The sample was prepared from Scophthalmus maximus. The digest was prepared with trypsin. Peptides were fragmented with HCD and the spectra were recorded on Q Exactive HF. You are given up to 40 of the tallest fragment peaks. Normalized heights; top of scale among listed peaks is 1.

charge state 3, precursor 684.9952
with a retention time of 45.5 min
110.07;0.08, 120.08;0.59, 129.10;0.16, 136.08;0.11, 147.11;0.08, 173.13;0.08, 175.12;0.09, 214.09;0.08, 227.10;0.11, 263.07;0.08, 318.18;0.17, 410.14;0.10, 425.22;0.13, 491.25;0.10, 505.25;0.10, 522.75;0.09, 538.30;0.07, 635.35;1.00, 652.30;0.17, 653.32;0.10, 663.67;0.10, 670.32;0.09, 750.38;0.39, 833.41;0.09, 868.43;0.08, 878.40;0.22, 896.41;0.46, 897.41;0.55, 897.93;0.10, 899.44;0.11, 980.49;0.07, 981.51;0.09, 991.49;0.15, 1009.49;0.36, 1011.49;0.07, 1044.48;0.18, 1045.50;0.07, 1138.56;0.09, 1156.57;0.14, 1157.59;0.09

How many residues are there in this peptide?
Length: 17 residues.

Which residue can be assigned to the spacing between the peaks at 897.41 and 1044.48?
For a gap of 147.07, the match is phenylalanine (F), with residue mass 147.07.

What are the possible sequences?
EEGRPTPELFM(ox)DPLYSR
Confidence: 99%
Other contenders: n/a

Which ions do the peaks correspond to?
y(5) 635.35, F immonium 120.08, y(7) 897.41, b(8) 896.41, y(6) 750.38, b(9) 1009.49, b(8)-H2O 878.40, y(8) 1044.48, y(5)++ 318.18, b(11)++ 652.30, b(9)-H2O 991.49, b(10) 1156.57, y(3) 425.22, Y immonium 136.08, internal PE 227.10, precursor-CH4SO+++ 663.67, y(15)++ 897.93, b(9)++ 505.25, internal FM(ox)D 410.14, y(8)++ 522.75, b(10)-H2O 1138.56, b(6) 670.32, a(9) 981.51, y(7)-CH4SO 833.41, y(1) 175.12, internal M(ox)D 263.07, y(8)-CH4SO 980.49, y(4) 538.30

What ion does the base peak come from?
At m/z 635.35: y(5), corresponding to the last 5 residues (PLYSR), charge 1+.

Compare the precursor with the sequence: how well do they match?
Using the theoretical m/z of 684.9947, one obtains an error of +0.7 ppm.